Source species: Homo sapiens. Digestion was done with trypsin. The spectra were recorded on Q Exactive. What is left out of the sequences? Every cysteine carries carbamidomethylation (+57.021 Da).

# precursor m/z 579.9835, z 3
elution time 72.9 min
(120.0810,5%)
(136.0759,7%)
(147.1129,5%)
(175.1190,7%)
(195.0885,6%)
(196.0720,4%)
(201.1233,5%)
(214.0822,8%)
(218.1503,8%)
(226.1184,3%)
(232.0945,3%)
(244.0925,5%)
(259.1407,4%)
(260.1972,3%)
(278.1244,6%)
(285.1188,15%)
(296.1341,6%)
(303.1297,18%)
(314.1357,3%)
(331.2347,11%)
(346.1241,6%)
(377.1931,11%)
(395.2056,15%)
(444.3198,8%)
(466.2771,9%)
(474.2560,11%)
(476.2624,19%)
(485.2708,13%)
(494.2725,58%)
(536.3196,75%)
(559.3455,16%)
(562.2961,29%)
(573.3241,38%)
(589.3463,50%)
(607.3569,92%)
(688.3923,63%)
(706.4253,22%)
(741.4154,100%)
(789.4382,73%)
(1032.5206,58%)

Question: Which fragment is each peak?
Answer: y1 (147.1129); b2 (195.0885); y2-17 (201.1233); y2 (218.1503); int. DQ (244.0925); b3-18 (278.1244); b3 (296.1341); y3 (331.2347); int. TED (346.1241); b4-18 (377.1931); b4 (395.2056); y4 (444.3198); a5 (466.2771); b5-18 (476.2624); b5 (494.2725); y5 (559.3455); b6-18 (589.3463); b6 (607.3569); y6 (688.3923); b7 (706.4253); y7 (789.4382); y9 (1032.5206)

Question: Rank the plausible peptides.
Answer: GHTVVLVDQTEDILAK
Confidence: 0.99
Alternatives: nothing close